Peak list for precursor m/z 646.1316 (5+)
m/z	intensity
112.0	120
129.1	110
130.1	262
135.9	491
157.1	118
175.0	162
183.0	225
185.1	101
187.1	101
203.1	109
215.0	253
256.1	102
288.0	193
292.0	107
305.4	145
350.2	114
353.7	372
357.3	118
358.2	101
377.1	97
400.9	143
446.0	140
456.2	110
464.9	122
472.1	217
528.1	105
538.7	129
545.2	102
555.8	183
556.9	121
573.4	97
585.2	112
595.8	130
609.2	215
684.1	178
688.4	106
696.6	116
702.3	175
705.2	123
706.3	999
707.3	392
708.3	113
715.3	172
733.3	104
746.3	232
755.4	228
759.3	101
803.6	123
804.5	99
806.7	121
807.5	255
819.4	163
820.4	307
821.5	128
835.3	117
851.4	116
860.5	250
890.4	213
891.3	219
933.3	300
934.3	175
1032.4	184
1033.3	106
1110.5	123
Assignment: TTGIVMDSGDGVSH[Carbamidomethyl]TVPIYEGYALPHAILR
Confidence: 0.15
Other possibilities: TTGIVMDSGD[Carbamidomethyl]GVSHTVPIYEGYALPHAILR (0.05); TTGIVMD[Carbamidomethyl]SGDGVSHTVPIYEGYALPHAILR (0.05)
Same sequence; the site is what is uncertain.
Precursor neutral mass: 3225.622 Da
Peak annotations (first sequence): 135.9 -> imm Y | 175.0 -> y1 | 203.1 -> b2 | 288.0 -> y2 | 353.7 -> y6^2+ | 472.1 -> b5 or y4 | 555.8 -> y10^2+ | 585.2 -> b6-18 | 609.2 -> y5 | 706.3 -> y6 | 707.3 -> y6 isotope | 819.4 -> y7 | 890.4 -> y8 | 1110.5 -> y10

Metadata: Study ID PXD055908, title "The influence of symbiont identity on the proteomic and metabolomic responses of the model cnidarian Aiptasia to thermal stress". The analysed material came from Exaiptasia diaphana. The sample: material: host tissue fraction (symbionts removed). The peptides come from proteins digested with trypsin. Run on Orbitrap Fusion Lumos, fragmented with HCD. Expect fragment mass errors of up to 0.5 m/z.